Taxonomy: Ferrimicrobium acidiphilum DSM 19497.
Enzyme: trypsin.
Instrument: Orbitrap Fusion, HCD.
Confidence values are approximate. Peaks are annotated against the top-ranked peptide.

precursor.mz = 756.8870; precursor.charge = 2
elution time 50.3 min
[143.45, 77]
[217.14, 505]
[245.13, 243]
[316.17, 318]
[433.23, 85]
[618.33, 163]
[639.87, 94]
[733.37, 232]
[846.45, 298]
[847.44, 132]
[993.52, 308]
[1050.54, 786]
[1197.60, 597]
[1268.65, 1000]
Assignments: 618.33 = y5; 733.37 = y6; 846.45 = y7; 993.52 = y8; 1050.54 = y9; 1197.60 = y10; 1268.65 = y11; 245.13 = b2; 316.17 = b3; 217.14 = a2
Plausible peptides:
#1 MIAFGFLDSWLGR [firm, 99%]
Mods: none
Elemental formula: C72H105N17O17S
Error: -0.0 ppm
Bond coverage: 7 of 12
Source protein: Uncharacterized protein (FEAC_26820, A0A0D8FQN8)
Location: 34-46
Protein's organism: Ferrimicrobium acidiphilum
Precursor neutral mass: 1511.759 Da
Stretches of unproven order: M1-I2, S9-R13